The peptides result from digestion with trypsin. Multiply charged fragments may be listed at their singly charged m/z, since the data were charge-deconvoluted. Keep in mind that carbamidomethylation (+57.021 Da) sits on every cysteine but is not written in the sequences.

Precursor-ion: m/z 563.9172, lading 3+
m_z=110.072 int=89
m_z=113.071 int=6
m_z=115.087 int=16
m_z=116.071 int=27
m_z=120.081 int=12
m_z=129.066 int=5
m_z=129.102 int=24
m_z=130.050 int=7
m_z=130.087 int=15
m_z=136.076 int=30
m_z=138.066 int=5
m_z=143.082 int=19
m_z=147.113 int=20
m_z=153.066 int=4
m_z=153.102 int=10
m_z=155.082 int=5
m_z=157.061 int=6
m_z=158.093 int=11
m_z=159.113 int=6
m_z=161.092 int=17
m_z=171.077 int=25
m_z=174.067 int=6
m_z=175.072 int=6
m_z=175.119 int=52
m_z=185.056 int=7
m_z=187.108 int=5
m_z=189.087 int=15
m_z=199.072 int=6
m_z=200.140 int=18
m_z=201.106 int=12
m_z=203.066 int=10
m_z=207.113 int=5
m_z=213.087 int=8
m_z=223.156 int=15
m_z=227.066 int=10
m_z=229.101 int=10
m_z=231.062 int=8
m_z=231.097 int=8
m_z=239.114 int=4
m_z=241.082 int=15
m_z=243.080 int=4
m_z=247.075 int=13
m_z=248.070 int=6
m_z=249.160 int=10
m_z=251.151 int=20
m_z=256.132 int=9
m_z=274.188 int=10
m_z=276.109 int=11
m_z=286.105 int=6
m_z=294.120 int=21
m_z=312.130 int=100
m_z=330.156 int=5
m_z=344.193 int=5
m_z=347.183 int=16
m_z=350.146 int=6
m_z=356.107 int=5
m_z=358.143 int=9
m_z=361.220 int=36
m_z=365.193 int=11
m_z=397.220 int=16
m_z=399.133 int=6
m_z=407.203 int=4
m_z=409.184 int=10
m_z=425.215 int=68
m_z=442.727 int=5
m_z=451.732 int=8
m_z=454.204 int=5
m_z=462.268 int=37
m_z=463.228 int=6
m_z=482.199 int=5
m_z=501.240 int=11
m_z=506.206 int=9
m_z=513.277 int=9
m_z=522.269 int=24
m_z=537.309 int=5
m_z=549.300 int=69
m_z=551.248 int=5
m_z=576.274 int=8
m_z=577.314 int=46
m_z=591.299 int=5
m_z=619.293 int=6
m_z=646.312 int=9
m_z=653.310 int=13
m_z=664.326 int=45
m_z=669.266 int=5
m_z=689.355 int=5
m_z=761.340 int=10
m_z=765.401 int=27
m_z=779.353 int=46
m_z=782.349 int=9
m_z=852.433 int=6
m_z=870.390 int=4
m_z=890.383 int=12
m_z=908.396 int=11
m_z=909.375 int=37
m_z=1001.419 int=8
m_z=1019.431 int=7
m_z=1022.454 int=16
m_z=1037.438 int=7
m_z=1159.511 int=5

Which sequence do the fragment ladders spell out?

The precursor's neutral mass is 1688.730 Da, given m/z 563.9172 and charge 3+.

y ladder from the C-terminus, baseline water + proton = 19.018:
y1 175.119: +156.101 = R
y2 274.188: +99.069 = V
y3 361.220: +87.032 = S
y4 462.268: +101.048 = T
y5 549.300: +87.032 = S
y6 664.326: +115.026 = D
y7 779.353: +115.027 = D
y8 908.396: +129.043 = E
y9 1037.438: +129.042 = E
Last y ion to MH+: 652.30 = an unassigned stretch

For the b series, read from the N-terminus and start from a proton (1.007):
b2 175.072: +174.065 = tentatively S + S
b3 312.130: +137.058 = H
b4 425.215: +113.085 = L/I
b5 522.269: +97.054 = P
b6 653.310: +131.041 = M
b7 782.349: +129.039 = E

Combined: [gap 174.065]HLPMEEDDSTSVR. These steps give only the mass of each gap. I and L are not distinguished.

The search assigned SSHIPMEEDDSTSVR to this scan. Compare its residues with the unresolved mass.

174.065: SS, 174.064 by calculation
Whole peptide: calculated 1688.731 Da, measured 1688.730.

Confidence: very high
Peak annotations: y1 at 175.119, y2 at 274.188, y3 at 361.220, y4 at 462.268, y5 at 549.300, y6 at 664.326, y7 at 779.353, y8 at 908.396, y9 at 1037.438, b2 at 175.072, b3 at 312.130, b4 at 425.215, b5 at 522.269, b6 at 653.310, b7 at 782.349, y1-NH3 at 158.093, y3-NH3 at 344.193, y6-H2O at 646.312, y7-H2O at 761.340, y8-H2O at 890.383, y9-H2O at 1019.431, b2-H2O at 157.061, b3-H2O at 294.120, b4-H2O at 407.203, a4 at 397.220, internal-SV-CO at 159.113, internal-ST-CO at 161.092, internal-ST-H2O at 171.077, internal-DS-H2O at 185.056, internal-SV at 187.108, internal-ST at 189.087, internal-PM-CO at 201.106, internal-DS at 203.066, internal-HI-CO at 223.156, internal-PM at 229.101, internal-DD at 231.062, internal-HI at 251.151, internal-PME at 358.143, imm H at 110.072